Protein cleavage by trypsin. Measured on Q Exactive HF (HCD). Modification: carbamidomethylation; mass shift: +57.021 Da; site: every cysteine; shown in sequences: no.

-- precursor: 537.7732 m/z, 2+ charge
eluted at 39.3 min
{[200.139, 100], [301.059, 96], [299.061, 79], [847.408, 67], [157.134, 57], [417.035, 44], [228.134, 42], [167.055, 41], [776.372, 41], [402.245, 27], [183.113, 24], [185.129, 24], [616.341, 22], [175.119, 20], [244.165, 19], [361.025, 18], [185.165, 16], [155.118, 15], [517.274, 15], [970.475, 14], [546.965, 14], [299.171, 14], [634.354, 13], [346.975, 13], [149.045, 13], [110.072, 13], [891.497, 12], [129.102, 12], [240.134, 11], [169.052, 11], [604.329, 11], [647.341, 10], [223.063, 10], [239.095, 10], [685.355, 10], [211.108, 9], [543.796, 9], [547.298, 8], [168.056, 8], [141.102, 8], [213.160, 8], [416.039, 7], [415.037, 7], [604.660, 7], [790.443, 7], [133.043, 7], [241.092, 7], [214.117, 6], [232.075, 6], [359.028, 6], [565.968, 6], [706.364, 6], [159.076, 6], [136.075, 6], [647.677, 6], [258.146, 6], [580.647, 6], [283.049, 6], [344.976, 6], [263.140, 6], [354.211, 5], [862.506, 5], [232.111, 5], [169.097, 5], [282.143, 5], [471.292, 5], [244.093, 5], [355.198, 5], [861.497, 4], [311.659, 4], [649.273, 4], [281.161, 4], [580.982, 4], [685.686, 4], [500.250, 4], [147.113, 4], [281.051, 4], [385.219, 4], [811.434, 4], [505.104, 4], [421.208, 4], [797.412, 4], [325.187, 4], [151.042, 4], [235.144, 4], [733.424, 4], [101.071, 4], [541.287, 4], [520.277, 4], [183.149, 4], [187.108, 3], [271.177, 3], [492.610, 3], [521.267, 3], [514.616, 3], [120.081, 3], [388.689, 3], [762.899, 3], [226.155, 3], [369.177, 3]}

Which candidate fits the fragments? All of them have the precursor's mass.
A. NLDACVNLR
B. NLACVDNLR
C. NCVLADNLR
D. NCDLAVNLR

Selected: B, NLACVDNLR.

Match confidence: very high
Fragment annotation:
133.043,imm(C(cam))
175.119,y1+
200.139,a2+
211.108,b2-NH3+
228.134,b2+
271.177,a3+
281.161,b3-H2O+
282.143,b3-NH3+
299.171,b3+
385.219,y3-NH3+
388.689,y6++
402.245,y3+
500.250,y4-NH3+
517.274,y4+
616.341,y5+
776.372,y6+
847.408,y7+